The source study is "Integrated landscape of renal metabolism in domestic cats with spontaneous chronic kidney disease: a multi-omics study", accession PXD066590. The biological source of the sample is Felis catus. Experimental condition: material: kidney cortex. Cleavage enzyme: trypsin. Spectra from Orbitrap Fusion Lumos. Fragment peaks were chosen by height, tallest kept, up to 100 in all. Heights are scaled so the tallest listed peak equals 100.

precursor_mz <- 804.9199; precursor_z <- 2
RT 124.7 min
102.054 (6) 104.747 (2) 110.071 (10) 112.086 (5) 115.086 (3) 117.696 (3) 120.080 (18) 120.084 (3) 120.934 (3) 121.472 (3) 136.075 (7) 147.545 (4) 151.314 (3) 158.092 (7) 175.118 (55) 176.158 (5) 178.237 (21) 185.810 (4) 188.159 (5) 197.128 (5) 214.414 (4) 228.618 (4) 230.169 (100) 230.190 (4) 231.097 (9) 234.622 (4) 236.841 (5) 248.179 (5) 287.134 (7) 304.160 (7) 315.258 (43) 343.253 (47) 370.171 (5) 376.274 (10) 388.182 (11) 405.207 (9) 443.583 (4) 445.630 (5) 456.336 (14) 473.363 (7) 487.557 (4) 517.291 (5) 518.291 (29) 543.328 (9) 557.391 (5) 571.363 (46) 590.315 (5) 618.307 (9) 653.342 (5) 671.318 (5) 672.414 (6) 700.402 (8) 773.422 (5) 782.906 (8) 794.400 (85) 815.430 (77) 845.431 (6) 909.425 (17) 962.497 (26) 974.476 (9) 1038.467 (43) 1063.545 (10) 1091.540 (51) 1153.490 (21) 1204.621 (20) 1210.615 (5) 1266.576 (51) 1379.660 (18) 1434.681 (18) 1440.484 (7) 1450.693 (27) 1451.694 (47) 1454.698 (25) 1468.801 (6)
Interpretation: [+229.1629]-IIDEDFELTER
Est. probability: 0.99
Close rivals: -
Precursor error: +0.4 ppm
Matched intensity: 69%
Protein's organism: Felis catus
Order taken from the database: none
Matched peaks: 175.118: y1+, 304.160: y2+, 405.207: y3+, 518.291: y4+, 794.400: y6+, 909.425: y7+, 1038.467: y8+, 1153.490: y9+, 1266.576: y10+, 343.253: b1+, 456.336: b2+, 571.363: b3+, 700.402: b4+, 815.430: b5+, 962.497: b6+, 1091.540: b7+, 1204.621: b8+, 158.092: y1-NH3+, 287.134: y2-NH3+, 388.182: y3-NH3+, 315.258: a1+, 1063.545: a7+, 231.097: internal-TE, 102.054: imm(E), 112.086: imm(R-NH3), 120.080: imm(F), 230.169: whole tag